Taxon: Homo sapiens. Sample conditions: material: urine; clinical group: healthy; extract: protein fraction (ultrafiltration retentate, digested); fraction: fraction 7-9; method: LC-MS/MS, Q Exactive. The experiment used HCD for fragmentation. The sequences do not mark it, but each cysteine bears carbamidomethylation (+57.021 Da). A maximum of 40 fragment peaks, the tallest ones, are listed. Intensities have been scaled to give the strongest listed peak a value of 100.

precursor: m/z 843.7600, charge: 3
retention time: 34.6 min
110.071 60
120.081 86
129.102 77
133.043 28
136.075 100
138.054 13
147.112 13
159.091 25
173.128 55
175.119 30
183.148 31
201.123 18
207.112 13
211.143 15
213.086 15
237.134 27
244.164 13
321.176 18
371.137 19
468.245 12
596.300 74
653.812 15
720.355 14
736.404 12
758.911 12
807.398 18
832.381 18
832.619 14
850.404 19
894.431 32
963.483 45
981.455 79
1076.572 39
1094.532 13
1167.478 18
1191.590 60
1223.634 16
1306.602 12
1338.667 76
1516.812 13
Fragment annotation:
imm Y	136.08
imm F	120.08
y(9)	981.46
b(11)	1338.67
y(11)²⁺	596.30
y(11)	1191.59
a(2)	173.13
b(8)	963.48
b(9)	1076.57
y(8)	894.43
int(PL-CO)	183.15
y(1)	175.12
b(7)	850.40
b(2)	201.12
y(7)	807.40
b(7)-H2O	832.38
b(10)	1223.63
y(12)²⁺	653.81
int(DP)	213.09
int(PL)	211.14
y(6)	720.36
y(10)	1094.53
y(12)	1306.60
Sequences that fit:
1. VTYRENSLLFDPLSSSSSNKER 99%
Monoisotopic mass: 2528.2507 Da; Error: +3.0 ppm; Bond coverage: 12 of 21; Source protein: Aminopeptidase N (ANPEP, P15144); Location: 360-381